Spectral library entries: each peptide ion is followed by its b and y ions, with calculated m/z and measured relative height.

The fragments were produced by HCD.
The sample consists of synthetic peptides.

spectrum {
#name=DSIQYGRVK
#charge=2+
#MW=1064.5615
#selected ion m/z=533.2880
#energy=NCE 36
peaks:
147.113,67 [y1] / 203.066,186 [b2] / 246.181,27 [y2] / 311.687,8 [y5^2] / 316.150,62 [b3] / 375.716,57 [y6^2] / 402.282,25 [y3] / 432.259,56 [y7^2]
444.209,24 [b4] / 459.304,391 [y4] / 460.235,4 [b8^2] / 475.775,27 [y8^2] / 607.272,4 [b5] / 622.367,984 [y5] / 750.426,1000 [y6] / 820.395,39 [b7]
863.510,126 [y7] / 950.542,5 [y8]
}

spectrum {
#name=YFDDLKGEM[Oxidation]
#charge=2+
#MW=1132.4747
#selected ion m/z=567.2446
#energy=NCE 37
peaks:
166.053,658 [y1] / 295.096,57 [y2] / 311.139,210 [b2] / 352.117,184 [y3] / 426.166,45 [b3] / 480.212,1000 [y4] / 541.193,46 [b4] / 593.296,647 [y5]
708.323,390 [y6] / 823.350,885 [y7] / 970.419,295 [y8]
}

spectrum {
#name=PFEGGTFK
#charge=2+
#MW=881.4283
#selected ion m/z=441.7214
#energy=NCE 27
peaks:
147.113,220 [y1] / 245.128,290 [b2] / 255.140,44 [y5^2] / 294.181,76 [y2] / 374.171,84 [b3] / 509.272,263 [y5] / 589.262,28 [b6] / 638.314,831 [y6]
785.383,1000 [y7]
}

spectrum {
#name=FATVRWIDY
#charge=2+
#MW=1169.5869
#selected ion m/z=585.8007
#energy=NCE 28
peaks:
182.081,425 [y1] / 219.113,410 [b2] / 297.108,472 [y2] / 320.160,76 [b3] / 381.208,17 [b6^2] / 410.192,10 [y3] / 437.750,12 [b7^2] / 476.748,28 [y7^2]
495.264,61 [b8^2] / 575.330,96 [b5] / 596.271,13 [y4] / 752.373,192 [y5] / 761.409,152 [b6] / 851.441,197 [y6] / 874.493,488 [b7] / 952.489,1000 [y7]
989.520,382 [b8] / 1023.526,272 [y8]
}

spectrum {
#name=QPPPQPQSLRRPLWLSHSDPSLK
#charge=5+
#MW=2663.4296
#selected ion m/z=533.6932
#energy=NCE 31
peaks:
147.113,173 [y1] / 222.644,34 [y4^2] / 226.119,132 [b2] / 260.197,74 [y2] / 323.171,59 [b3] / 347.229,32 [y3] / 392.203,20 [y7^2] / 444.282,1000 [y4]
559.309,52 [y5] / 599.009,27 [b15^3] / 602.344,24 [y15^3] / 646.341,142 [y6] / 706.392,203 [y18^3] / 749.078,61 [y19^3] / 781.429,262 [y20^3]
}